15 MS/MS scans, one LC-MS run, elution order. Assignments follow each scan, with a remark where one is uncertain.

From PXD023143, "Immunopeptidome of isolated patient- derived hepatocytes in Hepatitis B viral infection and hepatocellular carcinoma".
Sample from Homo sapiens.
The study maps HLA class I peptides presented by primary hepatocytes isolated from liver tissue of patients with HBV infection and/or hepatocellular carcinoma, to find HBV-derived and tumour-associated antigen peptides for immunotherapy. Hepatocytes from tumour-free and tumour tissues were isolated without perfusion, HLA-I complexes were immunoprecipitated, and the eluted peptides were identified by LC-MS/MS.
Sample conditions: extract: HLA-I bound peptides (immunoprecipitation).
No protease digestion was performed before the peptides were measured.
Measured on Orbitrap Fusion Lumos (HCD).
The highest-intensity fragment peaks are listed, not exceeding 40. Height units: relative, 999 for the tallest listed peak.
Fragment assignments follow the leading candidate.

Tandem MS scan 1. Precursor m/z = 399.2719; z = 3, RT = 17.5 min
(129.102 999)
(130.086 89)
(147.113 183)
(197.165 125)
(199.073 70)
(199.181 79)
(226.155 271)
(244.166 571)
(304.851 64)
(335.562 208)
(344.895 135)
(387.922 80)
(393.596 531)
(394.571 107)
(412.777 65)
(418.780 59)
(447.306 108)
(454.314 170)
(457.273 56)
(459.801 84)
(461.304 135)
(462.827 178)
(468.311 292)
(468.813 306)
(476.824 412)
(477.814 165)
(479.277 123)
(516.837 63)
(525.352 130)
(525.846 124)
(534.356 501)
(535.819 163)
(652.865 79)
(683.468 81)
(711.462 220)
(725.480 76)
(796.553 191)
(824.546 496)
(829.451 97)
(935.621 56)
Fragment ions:
129.102 → y1-H2O
130.086 → y1-NH3
147.113 → y1
226.155 → y2-H2O
244.166 → y2
393.596 → p-NH3+++
418.780 → b7-NH3++
468.311 → b8-NH3++
468.813 → b8-NH3++ M+1
476.824 → b8++
477.814 → y8++
516.837 → b9-NH3++
525.352 → b9++
525.846 → y9-NH3++
534.356 → y9++
935.621 → b8-NH3
First choice: KLQKRKAVPK
Confidence in the match: high, 90%

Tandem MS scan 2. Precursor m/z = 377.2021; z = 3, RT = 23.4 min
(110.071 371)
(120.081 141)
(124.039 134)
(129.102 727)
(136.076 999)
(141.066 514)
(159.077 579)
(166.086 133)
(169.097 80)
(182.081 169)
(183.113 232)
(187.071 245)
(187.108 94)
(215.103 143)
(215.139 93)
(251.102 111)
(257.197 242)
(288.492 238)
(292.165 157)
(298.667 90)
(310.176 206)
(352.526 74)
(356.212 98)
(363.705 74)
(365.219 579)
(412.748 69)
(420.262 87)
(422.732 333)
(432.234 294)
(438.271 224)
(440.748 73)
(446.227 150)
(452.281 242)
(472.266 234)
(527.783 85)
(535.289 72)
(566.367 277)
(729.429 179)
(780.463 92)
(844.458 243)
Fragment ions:
136.076 → immonium Y
159.077 → a2
182.081 → y1
187.071 → b2
187.108 → int(VD-CO)
215.103 → int(VD)
257.197 → int(KK)
292.165 → y2-H2O
310.176 → y2
365.219 → y5++
420.262 → y3-H2O
422.732 → y6++
438.271 → y3
472.266 → y7++
527.783 → y8-H2O++
535.289 → int(DYKK)
566.367 → y4
729.429 → y5
844.458 → y6
First choice: GEVDYKKKY
Confidence in the match: very high, 99%

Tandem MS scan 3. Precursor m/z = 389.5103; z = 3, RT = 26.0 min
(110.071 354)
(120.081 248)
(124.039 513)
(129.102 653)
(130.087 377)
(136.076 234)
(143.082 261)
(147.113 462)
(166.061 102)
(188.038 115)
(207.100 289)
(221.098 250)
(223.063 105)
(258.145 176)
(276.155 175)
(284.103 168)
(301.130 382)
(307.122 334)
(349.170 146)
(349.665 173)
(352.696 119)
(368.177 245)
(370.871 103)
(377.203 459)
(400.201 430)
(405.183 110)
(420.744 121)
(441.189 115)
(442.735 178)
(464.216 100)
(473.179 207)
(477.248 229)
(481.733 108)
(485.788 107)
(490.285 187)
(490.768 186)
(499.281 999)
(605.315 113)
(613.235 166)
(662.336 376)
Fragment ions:
110.071 → immonium H
129.102 → y1-H2O
130.087 → y1-NH3
136.076 → immonium Y
147.113 → y1
258.145 → y2-H2O
276.155 → y2
368.177 → p-CH4SO+++
377.203 → y3
400.201 → y7++
441.189 → b4-CH4SO
473.179 → int(YHGD)
481.733 → y8++
490.285 → y4
605.315 → y5
613.235 → b6-CH4SO
662.336 → y6
First choice: GM(+15.99)YHGDLTEK
Confidence in the match: very high, 99%

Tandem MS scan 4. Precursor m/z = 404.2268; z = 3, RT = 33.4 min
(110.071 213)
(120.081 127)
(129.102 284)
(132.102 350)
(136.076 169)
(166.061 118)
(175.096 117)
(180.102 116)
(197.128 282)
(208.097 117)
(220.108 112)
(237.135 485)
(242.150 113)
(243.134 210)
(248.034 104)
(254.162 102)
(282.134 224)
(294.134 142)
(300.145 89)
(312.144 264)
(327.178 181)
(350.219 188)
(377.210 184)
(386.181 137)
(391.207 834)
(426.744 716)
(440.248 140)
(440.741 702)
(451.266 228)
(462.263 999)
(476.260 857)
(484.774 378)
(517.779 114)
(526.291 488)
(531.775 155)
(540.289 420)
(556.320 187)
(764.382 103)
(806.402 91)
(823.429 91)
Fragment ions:
132.102 → y1
237.135 → b2-NH3
242.150 → y2-H2O
243.134 → y2-NH3
254.162 → b2
327.178 → b5++
391.207 → b6++
440.741 → b7++
476.260 → b8++
531.775 → b9-NH3++
540.289 → b9++
764.382 → b6-NH3
First choice: RPNERQVAQL
Confidence in the match: very high, 98%

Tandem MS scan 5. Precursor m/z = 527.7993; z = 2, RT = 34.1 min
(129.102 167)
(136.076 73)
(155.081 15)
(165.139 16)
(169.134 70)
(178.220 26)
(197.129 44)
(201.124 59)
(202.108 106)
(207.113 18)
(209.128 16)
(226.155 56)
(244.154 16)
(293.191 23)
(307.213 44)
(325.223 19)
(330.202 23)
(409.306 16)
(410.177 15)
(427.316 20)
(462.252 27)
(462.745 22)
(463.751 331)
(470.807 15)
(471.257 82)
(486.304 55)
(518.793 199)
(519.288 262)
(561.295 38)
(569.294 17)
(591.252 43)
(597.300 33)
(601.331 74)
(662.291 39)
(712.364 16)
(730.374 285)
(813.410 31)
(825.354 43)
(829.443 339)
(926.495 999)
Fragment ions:
129.102 → y1-H2O
169.134 → int(PV-CO)
197.129 → int(PV)
209.128 → b2-NH3
226.155 → b2
307.213 → b3-H2O
325.223 → b3
463.751 → y8++
518.793 → p-H2O++
519.288 → p-NH3++
712.364 → y6-H2O
730.374 → y6
829.443 → y7
926.495 → y8
First choice: KPVPDKENK
Confidence in the match: high, 90%

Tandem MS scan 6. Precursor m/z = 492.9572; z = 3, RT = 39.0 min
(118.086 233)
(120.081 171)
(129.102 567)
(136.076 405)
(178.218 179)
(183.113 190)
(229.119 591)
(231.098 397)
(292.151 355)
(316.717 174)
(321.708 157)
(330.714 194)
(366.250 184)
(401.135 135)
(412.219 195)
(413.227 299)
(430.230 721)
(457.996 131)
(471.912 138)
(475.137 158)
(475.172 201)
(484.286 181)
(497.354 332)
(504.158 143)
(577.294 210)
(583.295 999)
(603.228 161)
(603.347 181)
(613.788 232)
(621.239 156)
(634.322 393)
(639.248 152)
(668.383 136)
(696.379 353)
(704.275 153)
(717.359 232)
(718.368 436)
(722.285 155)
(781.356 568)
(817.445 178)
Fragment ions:
120.081 → b2-NH3++
129.102 → y1-H2O
136.076 → immonium Y
321.708 → b5-H2O++
330.714 → b5++
484.286 → y4-H2O
497.354 → b4
603.347 → y5
718.368 → y6
817.445 → y7
First choice: RVLKYVDTNLQK
Confidence in the match: high, 85%

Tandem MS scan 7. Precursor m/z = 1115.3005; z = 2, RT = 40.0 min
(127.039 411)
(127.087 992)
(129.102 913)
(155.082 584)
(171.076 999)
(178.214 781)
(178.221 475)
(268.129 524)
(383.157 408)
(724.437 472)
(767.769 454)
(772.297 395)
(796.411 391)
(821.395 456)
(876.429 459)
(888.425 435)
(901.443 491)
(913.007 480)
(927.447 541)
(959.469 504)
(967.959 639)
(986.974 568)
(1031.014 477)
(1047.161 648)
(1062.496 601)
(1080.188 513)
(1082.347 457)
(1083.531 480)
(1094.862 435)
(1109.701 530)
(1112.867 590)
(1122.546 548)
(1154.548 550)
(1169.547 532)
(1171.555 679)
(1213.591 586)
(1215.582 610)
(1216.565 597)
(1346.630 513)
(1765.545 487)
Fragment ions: no assignments
First choice: unidentified

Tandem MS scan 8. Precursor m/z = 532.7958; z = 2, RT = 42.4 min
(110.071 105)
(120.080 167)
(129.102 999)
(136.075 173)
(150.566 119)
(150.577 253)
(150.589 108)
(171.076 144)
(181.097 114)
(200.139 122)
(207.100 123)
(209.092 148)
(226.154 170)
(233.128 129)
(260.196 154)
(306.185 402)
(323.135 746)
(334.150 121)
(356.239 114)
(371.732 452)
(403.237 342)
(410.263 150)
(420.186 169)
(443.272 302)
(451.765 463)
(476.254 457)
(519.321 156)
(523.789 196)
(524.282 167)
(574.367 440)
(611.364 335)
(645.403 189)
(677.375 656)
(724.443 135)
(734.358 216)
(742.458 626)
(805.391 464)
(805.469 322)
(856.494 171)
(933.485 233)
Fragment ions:
181.097 → a2
200.139 → int(AK)
209.092 → b2
260.196 → y2
323.135 → b3
356.239 → int(RAK)
371.732 → y7++
420.186 → b4
443.272 → int(SRAK)
523.789 → p-H2O++
524.282 → p-NH3++
574.367 → y5
611.364 → int(PASRAK)
645.403 → y6
724.443 → y7-H2O
734.358 → b7
742.458 → y7
805.391 → b8
856.494 → y8
933.485 → b9
First choice: (-17.03)-QPNPASRAKL
Confidence in the match: very high, 99%

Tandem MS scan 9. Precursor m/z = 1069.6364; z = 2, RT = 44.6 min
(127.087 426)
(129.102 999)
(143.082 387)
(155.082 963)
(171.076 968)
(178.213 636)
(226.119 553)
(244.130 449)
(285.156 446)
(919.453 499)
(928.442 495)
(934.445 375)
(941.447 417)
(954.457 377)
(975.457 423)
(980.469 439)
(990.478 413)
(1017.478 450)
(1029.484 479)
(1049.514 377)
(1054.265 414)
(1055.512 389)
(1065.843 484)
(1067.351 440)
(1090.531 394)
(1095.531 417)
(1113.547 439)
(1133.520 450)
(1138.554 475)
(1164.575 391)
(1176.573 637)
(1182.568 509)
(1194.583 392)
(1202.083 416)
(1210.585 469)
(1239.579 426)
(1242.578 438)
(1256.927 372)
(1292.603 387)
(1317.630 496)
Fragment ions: no assignments
First choice: no reliable match

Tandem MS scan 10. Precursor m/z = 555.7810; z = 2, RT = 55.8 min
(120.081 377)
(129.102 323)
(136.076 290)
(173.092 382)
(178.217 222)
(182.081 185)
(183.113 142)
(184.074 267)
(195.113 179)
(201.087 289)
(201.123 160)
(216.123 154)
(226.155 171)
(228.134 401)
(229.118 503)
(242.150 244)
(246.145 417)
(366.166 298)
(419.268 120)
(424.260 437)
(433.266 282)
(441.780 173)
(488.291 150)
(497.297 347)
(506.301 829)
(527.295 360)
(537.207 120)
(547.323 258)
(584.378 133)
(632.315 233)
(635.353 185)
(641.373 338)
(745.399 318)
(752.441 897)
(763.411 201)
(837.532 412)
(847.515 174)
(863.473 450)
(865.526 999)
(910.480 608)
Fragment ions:
120.081 → immonium F
136.076 → immonium Y
173.092 → a2
182.081 → y1
201.087 → b2
366.166 → y3
632.315 → b5
635.353 → y5
745.399 → b6
763.411 → y6
910.480 → y7
First choice: AEFQRLPSY
Confidence in the match: high, 95%

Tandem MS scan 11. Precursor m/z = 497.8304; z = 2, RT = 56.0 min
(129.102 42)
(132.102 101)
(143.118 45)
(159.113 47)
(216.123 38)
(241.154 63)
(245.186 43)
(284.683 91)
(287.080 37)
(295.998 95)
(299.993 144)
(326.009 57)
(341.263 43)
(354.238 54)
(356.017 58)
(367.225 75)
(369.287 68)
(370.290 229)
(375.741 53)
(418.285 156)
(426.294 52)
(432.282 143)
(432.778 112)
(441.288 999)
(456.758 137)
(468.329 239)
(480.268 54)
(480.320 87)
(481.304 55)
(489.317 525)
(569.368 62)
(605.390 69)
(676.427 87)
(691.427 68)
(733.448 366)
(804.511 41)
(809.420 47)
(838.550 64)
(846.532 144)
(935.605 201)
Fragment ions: no assignments
First choice: none found

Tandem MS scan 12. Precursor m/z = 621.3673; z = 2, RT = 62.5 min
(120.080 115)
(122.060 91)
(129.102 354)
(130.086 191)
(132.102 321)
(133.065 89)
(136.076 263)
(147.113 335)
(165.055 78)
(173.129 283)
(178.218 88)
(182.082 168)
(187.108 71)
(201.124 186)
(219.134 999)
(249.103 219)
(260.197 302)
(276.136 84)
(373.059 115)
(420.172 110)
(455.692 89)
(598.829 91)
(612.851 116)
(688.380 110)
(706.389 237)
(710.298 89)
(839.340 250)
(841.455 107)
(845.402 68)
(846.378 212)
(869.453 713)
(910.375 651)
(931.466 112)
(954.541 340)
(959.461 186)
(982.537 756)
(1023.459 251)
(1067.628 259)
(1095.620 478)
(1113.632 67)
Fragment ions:
129.102 → y1-H2O
130.086 → y1-NH3
136.076 → immonium Y
147.113 → y1
187.108 → int(SV)
260.197 → y2
612.851 → p-NH3++
688.380 → b6-H2O
706.389 → b6
841.455 → a7
869.453 → b7
954.541 → a8
982.537 → b8
1067.628 → a9
1095.620 → b9
First choice: RLYSVSYLLK
Confidence in the match: high, 90%

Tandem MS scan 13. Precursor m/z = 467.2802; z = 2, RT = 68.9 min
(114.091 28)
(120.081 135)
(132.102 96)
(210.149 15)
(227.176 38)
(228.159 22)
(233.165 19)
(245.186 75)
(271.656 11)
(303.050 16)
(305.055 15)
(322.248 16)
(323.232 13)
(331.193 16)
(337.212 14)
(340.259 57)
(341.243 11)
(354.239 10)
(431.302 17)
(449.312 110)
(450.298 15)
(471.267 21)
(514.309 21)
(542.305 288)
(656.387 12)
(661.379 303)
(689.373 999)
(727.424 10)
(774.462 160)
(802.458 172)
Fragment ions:
114.091 → y1-H2O
120.081 → immonium F
132.102 → y1
227.176 → y2-H2O
245.186 → y2
271.656 → b6++
471.267 → b5
514.309 → a6
542.305 → b6
661.379 → a7
689.373 → b7
774.462 → a8
802.458 → b8
First choice: ARATAAFIL
Confidence in the match: high, 85%

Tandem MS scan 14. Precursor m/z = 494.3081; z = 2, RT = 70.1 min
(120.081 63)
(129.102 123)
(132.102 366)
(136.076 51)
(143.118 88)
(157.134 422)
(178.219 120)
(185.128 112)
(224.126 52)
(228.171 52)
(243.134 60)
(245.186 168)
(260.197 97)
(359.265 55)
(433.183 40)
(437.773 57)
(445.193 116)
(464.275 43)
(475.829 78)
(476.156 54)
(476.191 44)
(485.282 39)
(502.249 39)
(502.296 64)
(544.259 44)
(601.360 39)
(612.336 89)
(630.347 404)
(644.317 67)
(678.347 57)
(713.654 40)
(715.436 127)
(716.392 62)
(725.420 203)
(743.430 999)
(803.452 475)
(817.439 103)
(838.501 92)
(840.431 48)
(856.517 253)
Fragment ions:
132.102 → y1
243.134 → b2
245.186 → y2
502.249 → b5
612.336 → b6-H2O
630.347 → b6
715.436 → a7
725.420 → b7-H2O
743.430 → b7
838.501 → b8-H2O
856.517 → b8
First choice: LETASKLLL
Confidence in the match: high, 95%

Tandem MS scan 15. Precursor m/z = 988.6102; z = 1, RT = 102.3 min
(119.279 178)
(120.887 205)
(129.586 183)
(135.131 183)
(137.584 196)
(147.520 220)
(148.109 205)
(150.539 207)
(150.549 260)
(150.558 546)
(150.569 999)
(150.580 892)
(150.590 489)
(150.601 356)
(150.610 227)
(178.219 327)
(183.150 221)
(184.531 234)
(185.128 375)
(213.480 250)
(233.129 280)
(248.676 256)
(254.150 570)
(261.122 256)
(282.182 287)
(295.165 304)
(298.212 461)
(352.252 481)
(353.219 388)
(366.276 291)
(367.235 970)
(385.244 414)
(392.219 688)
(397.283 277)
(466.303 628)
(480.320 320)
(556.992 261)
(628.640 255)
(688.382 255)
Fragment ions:
185.128 → b2
295.165 → y2
298.212 → b3
392.219 → y3
397.283 → b4
466.303 → b5-H2O
First choice: ALIVSLPYL
Confidence in the match: high, 90%